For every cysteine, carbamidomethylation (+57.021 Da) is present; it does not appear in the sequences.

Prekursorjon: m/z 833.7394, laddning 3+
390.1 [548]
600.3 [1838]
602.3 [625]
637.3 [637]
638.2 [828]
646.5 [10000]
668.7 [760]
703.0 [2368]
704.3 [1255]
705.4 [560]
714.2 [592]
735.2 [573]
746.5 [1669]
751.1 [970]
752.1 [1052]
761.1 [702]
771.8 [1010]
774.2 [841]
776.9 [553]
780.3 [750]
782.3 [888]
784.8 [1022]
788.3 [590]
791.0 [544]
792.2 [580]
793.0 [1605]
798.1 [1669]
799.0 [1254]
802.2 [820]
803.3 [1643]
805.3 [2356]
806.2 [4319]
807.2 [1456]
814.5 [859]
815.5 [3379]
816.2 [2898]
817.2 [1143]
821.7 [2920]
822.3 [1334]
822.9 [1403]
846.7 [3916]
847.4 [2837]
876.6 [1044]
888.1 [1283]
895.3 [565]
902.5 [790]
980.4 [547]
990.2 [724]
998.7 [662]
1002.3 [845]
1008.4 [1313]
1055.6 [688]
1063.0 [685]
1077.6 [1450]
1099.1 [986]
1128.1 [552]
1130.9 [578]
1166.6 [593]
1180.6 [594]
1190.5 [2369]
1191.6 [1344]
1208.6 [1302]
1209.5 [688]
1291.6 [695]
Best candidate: GFVAEDEFLSIPEYSTNPLSQR - 99%
PTMs: none
Calculated monoisotopic mass: 2498.1965 Da
Precursor error: -0.1 ppm
Matched intensity: 41%
Bonds covered: 12 of 21
Observed mass: 2498.196 Da
Annotated peaks: 646.5 y11^2, 815.5 y7, 1190.5 b11-H2O, 703.0 y12^2, 600.3 y5, 746.5 y13^2, 803.3 y14^2, 1077.6 b10-H2O, 1191.6 b11-H2O 13C, 1008.4 b9, 1208.6 b11, 876.6 y15^2, 902.5 y8, 1291.6 y11, 1209.5 b11 13C, 1055.6 b19^2, 1063.0 y18^2, 998.7 y17^2, 637.3 y11-H2O^2, 714.2 y6, 895.3 b8, 390.1 y3

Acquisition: Digested with trypsin. The technique used to fragment the peptides was CID. Fragment tolerance: 0.5 m/z.